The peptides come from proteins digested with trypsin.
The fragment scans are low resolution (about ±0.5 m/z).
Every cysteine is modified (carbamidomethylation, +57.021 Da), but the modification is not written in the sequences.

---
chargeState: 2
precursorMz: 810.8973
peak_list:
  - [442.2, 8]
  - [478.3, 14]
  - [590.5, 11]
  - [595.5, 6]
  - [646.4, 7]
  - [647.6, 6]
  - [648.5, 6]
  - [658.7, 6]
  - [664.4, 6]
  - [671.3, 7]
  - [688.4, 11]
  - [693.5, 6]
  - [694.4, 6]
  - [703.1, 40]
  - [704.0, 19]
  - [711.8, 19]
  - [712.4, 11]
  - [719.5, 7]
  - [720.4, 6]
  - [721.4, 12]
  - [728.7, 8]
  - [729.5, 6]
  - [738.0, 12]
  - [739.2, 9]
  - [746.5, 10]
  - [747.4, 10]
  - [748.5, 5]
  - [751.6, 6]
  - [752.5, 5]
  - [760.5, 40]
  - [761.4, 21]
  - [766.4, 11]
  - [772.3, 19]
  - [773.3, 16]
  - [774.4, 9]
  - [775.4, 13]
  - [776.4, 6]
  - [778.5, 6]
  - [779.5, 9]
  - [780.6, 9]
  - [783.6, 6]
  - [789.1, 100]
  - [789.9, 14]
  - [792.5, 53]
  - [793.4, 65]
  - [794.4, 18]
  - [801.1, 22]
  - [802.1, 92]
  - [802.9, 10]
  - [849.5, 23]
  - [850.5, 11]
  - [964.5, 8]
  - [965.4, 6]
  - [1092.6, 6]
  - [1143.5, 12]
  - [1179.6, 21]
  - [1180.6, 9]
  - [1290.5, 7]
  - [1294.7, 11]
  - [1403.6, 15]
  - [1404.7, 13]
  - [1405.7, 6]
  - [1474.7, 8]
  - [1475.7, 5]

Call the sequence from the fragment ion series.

The 2+ precursor at m/z 810.8973 corresponds to a neutral mass of 1619.780 Da.

y ladder, starting at 19.018 for water plus a proton, read from the C-terminus:
y 478.3: +459.3 = unidentified residues
y 721.4: +243.1 = possibly D + K/Q, or E + N, or G + W, or R + S (order not shown)
y 849.5: +128.1 = K/Q
y 964.5: +115.0 = D
y 1092.6: +128.1 = K/Q
y 1179.6: +87.0 = S
y 1294.7: +115.1 = D
How far from the last y ion to MH+? 326.1 = tentatively Y + Y

b-ion series, N-terminus onward, starting at 1.007 (a proton):
b 442.2: +441.2 = unidentified residues
b 772.3: +330.1 = unidentified residues
b 1143.5: +371.2 = unidentified residues
b 1290.5: +147.0 = F
b 1403.6: +113.1 = L/I
b 1474.7: +71.1 = A
Remaining mass between the last b ion and MH+ - H2O: 128.1 = K/Q

Reading, N- to C-terminus: (326.1 Da)DS(K/Q)D(K/Q)(243.1 Da)FLA(K/Q) (unresolved stretches are given as masses). Each L may be isoleucine.

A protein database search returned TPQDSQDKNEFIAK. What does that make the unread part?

326.1 Da is TPQ, whose residues add up to 326.159.
243.1 Da is NE, whose residues add up to 243.086.
Calculated mass 1619.779 Da; observed 1619.780 Da.

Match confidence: 99%
Annotation:
y(4)	478.3
y(6)	721.4
y(7)	849.5
y(8)	964.5
y(9)	1092.6
y(10)	1179.6
y(10) 2+	590.5
y(11)	1294.7
y(12) 2+	711.8
y(13) 2+	760.5
b(4)	442.2
b(7)	772.3
b(10)	1143.5
b(11)	1290.5
b(12)	1403.6
b(13)	1474.7
b(13) 2+	738.0
precursor-H2O 2+	802.1
precursor-NH3 2+	802.9
y(7) iso1	850.5
y(8) iso1	965.4
y(10) iso1	1180.6
b(13) iso1	1475.7